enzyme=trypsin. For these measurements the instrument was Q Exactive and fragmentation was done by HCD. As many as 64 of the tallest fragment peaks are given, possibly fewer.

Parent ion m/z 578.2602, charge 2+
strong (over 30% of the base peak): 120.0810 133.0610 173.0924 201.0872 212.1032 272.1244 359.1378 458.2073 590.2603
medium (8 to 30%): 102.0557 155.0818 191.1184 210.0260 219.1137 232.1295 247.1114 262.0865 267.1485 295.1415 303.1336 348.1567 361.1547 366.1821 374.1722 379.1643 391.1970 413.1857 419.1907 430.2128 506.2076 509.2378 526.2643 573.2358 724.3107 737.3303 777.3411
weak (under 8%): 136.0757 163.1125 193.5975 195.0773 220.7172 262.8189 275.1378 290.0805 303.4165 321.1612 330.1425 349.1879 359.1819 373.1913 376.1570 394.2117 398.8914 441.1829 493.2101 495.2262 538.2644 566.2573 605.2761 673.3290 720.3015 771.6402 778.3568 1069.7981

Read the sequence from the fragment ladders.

A precursor at m/z 578.2602 with charge 2+ means a neutral mass of 1154.506 Da.

From the C-terminus, the y series, with water plus one proton (19.018) as its origin:
y1 133.0610: +114.0432 = N
y2 232.1295: +99.0685 = V
y3 379.1643: +147.0348 = M(+15.99)
y4 493.2101: +114.0458 = N
y5 590.2603: +97.0502 = P
y6 737.3303: +147.0700 = F
Subtract the last y ion from the whole peptide (MH+): 418.18 = residues left unassigned

b series, read from the N-terminus, beginning at a proton (1.007):
b2 201.0872: +200.0799 = a gap that may be A + E (this step gives no order)
b3 272.1244: +71.0372 = A
b4 419.1907: +147.0663 = F
b5 566.2573: +147.0666 = F

That gives [gap 200.0799]AFFPNM[Oxidation]VN; these steps do not settle the rest.

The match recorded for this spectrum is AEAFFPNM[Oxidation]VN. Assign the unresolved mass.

AE accounts for the 200.0799 gap (calc. 200.080).
Calculated mass 1154.507 Da; observed 1154.506 Da.

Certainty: firm
Fragment ions:
133.0610  y1+
232.1295  y2+
379.1643  y3+
493.2101  y4+
590.2603  y5+
737.3303  y6+
201.0872  b2+
272.1244  b3+
419.1907  b4+
566.2573  b5+
361.1547  y3-H2O+
526.2643  y5-CH4SO+
573.2358  y5-NH3+
673.3290  y6-CH4SO+
720.3015  y6-NH3+
173.0924  a2+
391.1970  a4+
538.2644  a5+
191.1184  internal-AF-CO
212.1032  internal-PN
219.1137  internal-AF
247.1114  internal-M[Oxidation]V
262.0865  internal-NM[Oxidation]
330.1425  internal-EAF-H2O
348.1567  internal-EAF
359.1378  internal-PNM[Oxidation]
366.1821  internal-AFF
458.2073  internal-PNM[Oxidation]V
495.2262  internal-EAFF
506.2076  internal-FPNM[Oxidation]
102.0557  E immonium
120.0810  F immonium